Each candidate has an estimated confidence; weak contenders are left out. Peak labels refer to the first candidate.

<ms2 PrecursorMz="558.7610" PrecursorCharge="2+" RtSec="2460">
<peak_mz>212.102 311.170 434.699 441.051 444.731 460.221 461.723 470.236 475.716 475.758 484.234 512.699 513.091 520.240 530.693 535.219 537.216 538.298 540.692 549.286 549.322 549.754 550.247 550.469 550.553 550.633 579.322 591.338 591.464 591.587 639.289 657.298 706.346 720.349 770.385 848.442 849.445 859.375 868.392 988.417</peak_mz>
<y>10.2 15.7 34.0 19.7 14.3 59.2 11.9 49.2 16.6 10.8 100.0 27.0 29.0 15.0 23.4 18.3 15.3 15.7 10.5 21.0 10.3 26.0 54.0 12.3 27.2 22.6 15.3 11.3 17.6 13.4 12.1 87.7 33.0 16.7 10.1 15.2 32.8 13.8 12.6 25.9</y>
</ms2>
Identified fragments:
212.10,int. PN
311.17,int. PNV
434.70,b7++
460.22,y4
475.72,b8-NH3++
484.23,b8++
520.24,b4
549.75,prec-H2O++
550.25,prec-NH3++
639.29,b5-H2O
657.30,b5
859.38,y7
868.39,b7
988.42,y8
Match: KEFDHPNVM, 0.99
Intensity explained: 49%; Bond coverage: 6 of 8; From protein: Tyrosine-protein kinase receptor UFO (AXL, P30530); Taxon: Homo sapiens; Precursor neutral mass: 1115.507 Da; Order taken from the database: F3-D4, P6-N7

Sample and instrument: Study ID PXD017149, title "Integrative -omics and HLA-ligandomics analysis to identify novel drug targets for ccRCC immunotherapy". The origin of the sample is Homo sapiens. Sample details: material: tumor tissue; clinical group: clear cell renal cell carcinoma; extract: HLA class I peptides (W6/32 immunoprecipitation). These are peptides measured without any protease digest. Fragment spectra were generated by CID and measured on LTQ Orbitrap.